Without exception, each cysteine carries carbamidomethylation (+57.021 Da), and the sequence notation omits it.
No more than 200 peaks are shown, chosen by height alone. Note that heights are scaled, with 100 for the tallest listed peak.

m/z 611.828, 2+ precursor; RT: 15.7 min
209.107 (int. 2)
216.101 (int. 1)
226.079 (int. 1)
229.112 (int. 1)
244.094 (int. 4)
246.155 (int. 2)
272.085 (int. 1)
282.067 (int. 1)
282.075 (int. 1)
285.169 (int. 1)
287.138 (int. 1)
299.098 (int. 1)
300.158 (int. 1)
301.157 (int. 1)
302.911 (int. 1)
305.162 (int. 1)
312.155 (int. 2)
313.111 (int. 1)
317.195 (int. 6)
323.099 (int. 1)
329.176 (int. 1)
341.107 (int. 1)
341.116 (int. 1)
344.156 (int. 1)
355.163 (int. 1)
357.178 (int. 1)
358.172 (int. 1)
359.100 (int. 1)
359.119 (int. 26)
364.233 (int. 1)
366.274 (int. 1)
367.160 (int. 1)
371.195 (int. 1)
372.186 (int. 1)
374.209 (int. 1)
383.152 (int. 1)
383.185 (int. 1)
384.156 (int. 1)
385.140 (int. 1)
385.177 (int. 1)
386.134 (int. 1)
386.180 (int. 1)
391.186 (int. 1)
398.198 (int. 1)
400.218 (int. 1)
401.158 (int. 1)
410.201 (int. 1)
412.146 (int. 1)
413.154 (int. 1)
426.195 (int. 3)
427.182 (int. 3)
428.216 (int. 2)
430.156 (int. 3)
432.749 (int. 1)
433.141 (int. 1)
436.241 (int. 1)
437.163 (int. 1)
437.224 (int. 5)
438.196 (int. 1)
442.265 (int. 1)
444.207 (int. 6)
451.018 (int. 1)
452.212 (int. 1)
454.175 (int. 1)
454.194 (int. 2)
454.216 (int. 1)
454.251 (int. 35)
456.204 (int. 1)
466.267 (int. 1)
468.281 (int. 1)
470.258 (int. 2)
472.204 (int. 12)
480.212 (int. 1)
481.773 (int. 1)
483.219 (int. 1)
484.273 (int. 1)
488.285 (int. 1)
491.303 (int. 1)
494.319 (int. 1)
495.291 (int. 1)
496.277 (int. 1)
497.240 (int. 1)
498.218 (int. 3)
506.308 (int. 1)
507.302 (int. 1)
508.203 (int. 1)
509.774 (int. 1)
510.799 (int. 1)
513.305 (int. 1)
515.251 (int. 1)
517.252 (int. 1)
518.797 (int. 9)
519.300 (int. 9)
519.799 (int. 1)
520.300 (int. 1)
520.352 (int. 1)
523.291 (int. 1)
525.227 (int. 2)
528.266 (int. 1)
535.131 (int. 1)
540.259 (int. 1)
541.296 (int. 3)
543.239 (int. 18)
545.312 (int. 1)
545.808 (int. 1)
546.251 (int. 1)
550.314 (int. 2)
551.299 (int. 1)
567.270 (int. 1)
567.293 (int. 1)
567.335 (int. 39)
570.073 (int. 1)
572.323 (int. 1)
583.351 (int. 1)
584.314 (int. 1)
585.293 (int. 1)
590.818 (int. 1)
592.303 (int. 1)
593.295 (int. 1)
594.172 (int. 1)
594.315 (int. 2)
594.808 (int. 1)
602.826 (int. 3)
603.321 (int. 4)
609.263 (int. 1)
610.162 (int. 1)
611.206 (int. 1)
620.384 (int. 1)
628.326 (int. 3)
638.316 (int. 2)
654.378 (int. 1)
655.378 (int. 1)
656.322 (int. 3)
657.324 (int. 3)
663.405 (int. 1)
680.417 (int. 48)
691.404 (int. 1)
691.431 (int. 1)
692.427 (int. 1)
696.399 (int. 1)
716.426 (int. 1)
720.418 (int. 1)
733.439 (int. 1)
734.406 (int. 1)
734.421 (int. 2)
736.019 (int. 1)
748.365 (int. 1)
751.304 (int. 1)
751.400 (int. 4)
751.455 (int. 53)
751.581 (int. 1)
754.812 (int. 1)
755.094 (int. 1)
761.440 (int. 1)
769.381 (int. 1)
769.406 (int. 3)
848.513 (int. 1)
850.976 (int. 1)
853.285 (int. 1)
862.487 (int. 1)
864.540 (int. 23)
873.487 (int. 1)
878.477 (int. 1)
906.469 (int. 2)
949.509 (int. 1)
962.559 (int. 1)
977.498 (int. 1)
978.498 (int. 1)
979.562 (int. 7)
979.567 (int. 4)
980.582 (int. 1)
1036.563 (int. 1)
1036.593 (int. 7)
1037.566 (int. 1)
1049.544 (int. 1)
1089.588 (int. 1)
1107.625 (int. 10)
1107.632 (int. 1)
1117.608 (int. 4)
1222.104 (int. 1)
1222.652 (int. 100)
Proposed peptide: DAGDLALLHAAR
Estimated probability: 0.99
Modified residues: none
Elemental formula: C52H87N17O17
Monoisotopic mass: 1221.6466 Da
Explained intensity: 80%
Backbone bonds with an ion: 10 of 11
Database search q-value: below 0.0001
Protein: Cytochrome B561 (Amuc_2130, B2UPR1)
Position in protein: 43-54
Species: Akkermansia muciniphila
Residues the ladder does not order: A11-R12
What each peak is: [(246.155, "y2"), (317.195, "y3"), (454.251, "y4"), (567.335, "y5"), (680.417, "y6"), (751.455, "y7"), (864.540, "y8"), (979.567, "y9"), (1036.593, "y10"), (518.797, "y10^2+"), (1107.625, "y11"), (244.094, "b3"), (359.119, "b4"), (472.204, "b5"), (543.239, "b6"), (656.322, "b7"), (769.406, "b8"), (906.469, "b9"), (977.498, "b10"), (436.241, "y4-18"), (437.224, "y4-17"), (550.314, "y5-17"), (481.773, "y9-17^2+"), (545.312, "y11-18^2+"), (545.808, "y11-17^2+"), (226.079, "b3-18"), (341.107, "b4-18"), (454.194, "b5-18"), (525.227, "b6-18"), (638.316, "b7-18"), (751.400, "b8-18"), (216.101, "a3"), (444.207, "a5"), (628.326, "a7"), (878.477, "a9"), (949.509, "a10"), (602.826, "precursor-18^2+"), (603.321, "precursor-17^2+"), (1222.652, "precursor"), (357.178, "internal-AGDL"), (364.233, "internal-LLH"), (519.300, "y10^2+ M+1"), (519.799, "y10^2+ M+2"), (520.300, "y10^2+ M+3"), (657.324, "b7 M+1"), (978.498, "b10 M+1")]

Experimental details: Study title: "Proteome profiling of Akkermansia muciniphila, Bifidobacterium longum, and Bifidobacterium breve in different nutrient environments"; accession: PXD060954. Origin (species): Akkermansia muciniphila ATCC BAA-835. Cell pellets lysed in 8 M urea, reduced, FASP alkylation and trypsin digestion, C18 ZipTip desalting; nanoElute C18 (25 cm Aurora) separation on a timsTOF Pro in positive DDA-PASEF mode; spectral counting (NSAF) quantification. Recorded for this sample: strain: ATCC BAA-835; treatment: monoculture; medium: BHI base medium; material: cell pellet; time: 24 h. Proteolysis: trypsin. Source instrument: timsTOF Pro.